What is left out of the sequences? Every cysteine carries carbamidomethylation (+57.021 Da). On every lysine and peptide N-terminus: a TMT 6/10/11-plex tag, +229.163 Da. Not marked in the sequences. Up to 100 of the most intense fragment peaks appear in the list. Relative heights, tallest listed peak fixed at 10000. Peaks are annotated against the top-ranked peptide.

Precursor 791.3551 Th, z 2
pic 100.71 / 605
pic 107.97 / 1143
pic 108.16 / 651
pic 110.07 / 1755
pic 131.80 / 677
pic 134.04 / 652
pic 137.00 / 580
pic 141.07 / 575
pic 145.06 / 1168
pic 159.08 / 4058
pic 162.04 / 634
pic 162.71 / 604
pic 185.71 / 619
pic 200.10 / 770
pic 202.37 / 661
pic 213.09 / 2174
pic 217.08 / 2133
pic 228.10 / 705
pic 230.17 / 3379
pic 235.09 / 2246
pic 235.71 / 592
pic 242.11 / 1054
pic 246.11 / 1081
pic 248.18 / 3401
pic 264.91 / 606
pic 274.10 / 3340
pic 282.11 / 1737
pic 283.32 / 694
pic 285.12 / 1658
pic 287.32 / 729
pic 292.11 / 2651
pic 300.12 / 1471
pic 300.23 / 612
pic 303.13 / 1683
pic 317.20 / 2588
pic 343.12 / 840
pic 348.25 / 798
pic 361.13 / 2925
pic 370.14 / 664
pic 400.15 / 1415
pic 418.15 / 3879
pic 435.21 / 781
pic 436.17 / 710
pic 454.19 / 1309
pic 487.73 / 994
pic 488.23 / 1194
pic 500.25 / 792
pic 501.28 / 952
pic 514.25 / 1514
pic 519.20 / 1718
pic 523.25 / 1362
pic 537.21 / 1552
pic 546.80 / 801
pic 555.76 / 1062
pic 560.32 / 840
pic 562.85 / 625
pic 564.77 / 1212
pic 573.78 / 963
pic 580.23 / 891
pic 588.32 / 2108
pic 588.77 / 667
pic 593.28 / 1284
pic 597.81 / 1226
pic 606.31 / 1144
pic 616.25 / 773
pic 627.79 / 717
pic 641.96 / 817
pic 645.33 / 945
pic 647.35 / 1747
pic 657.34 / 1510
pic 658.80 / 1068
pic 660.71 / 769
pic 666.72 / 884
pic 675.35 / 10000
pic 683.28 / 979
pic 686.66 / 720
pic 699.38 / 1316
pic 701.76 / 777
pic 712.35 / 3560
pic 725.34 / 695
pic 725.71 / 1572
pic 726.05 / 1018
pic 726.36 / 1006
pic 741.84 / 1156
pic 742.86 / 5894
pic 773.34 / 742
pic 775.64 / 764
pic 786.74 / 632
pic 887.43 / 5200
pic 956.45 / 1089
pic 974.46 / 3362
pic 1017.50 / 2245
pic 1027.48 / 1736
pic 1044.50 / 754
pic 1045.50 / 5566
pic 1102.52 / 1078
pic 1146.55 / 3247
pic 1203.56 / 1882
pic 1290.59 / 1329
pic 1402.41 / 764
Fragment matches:
mz,ion
134.04,y1 +D
235.09,y2 +T
292.11,y3 +G
436.17,y5 +GS
537.21,y6 +T
317.20,b1 +S
501.28,b3 +PS
588.32,b4 +S
675.35,b5 +S
887.43,b7 +PD
974.46,b8 +S
1045.50,b9 +A
1146.55,b10 +T
1203.56,b11 +G
1290.59,b12 +S
217.08,y2-H2O
274.10,y3-H2O
361.13,y4-H2O
418.15,y5-H2O
519.20,y6-H2O
657.34,b5-H2O
956.45,b8-H2O
1027.48,b9-H2O
560.32,a4
647.35,a5
1017.50,a9
141.07,internal SA-H2O
145.06,internal GS
159.08,internal SA
213.09,internal PD
228.10,internal TGS-H2O
246.11,internal TGS
282.11,internal SPD-H2O
300.12,internal SPD
303.13,internal TGSG
230.17,intact tag
Proposed sequence: SPSSSPDSATGSGTD
Reliability: 0.99
Formula: C59[13C]4H101N16[15N]O30
Monoisotopic mass: 1580.7005 Da
Matched intensity: 55%
Backbone bonds with an ion: 12 of 14
Protein match: Acyl-CoA-binding domain-containing protein 6 (acbd6, Q4V8X4)
Neutral mass: 1580.696 Da
Peptide ends: one end was not made by the enzyme
Order not fixed by the main ion series: P2-S3, P6-D7

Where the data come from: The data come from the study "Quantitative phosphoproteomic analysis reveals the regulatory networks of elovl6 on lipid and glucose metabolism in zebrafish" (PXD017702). Sample: Danio rerio. Recorded for this sample: material: liver; extract: IMAC phosphopeptide enrichment; tmt mix: wild type and elovl6 knockout livers. The enzyme used for digestion was trypsin. Spectra were acquired by HCD fragmentation; the instrument was Q Exactive Plus.